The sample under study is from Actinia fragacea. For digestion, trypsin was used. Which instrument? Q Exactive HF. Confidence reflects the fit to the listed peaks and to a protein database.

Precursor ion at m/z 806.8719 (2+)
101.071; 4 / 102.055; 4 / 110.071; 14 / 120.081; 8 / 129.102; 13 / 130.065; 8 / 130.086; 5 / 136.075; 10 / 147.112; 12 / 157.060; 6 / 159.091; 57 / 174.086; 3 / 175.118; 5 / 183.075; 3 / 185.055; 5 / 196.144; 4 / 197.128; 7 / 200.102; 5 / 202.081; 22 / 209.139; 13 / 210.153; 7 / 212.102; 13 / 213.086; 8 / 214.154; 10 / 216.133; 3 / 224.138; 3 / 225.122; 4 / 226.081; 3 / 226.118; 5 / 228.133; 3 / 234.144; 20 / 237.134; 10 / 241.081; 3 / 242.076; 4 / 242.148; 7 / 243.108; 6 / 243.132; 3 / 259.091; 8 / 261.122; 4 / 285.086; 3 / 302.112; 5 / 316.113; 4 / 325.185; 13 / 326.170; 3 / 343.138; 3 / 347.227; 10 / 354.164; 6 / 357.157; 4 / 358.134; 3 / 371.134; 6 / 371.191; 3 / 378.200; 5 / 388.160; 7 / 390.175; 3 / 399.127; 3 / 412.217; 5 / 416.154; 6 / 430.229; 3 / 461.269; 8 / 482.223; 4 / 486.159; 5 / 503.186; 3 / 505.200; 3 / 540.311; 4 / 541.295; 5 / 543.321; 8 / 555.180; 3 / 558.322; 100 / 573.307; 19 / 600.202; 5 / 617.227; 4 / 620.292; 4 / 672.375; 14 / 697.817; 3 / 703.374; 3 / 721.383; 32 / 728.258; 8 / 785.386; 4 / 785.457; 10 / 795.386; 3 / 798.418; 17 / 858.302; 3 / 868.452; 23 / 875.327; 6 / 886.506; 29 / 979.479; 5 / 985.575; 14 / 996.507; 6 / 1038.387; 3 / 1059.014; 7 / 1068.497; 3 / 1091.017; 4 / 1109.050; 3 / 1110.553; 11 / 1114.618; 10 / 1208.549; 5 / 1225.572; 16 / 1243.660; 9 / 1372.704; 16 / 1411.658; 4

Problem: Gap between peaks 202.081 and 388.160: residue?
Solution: That is a gap of 186.079, so it matches tryptophan (W) (residue mass 186.079).

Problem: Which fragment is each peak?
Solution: {"y5": 558.322, "W immonium": 159.091, "y6": 721.383, "y7": 868.452, "b2": 202.081, "y2": 234.144, "y10": 1225.572, "int(PNL)": 325.185, "y1-H2O": 129.102, "int(PN)": 212.102, "y1": 147.112, "y9": 1110.553, "Y immonium": 136.075, "y3": 347.227, "b6-NH3": 728.258, "y4": 461.269, "F immonium": 120.081, "b3": 388.160, "y8": 996.507, "int(NQ)": 243.108, "int(NWD)": 416.154, "b7-NH3": 875.327, "b3-NH3": 371.134, "y5-NH3": 541.295, "int(PNLS)": 412.217, "b5-NH3": 600.202, "y8-NH3": 979.479, "y1-NH3": 130.086, "b2-NH3": 185.055, "int(WD)": 302.112, "y10-NH3": 1208.549, "b4-NH3": 486.159, "b5": 617.227, "y5-H2O": 540.311, "y11": 1411.658, "Q immonium": 101.071, "int(YP)": 261.122, "a2": 174.086, "b4": 503.186, "y6-H2O": 703.374, "int(NQF)": 390.175, "y11-NH3^2+": 697.817, "int(DNQF)": 505.200, "int(DNQ)": 358.134, "y2-H2O": 216.133, "b8-NH3": 1038.387, "int(NL)": 228.133}

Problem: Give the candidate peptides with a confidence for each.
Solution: {"SNWDNQFYPNLSK": "confident, 99%"}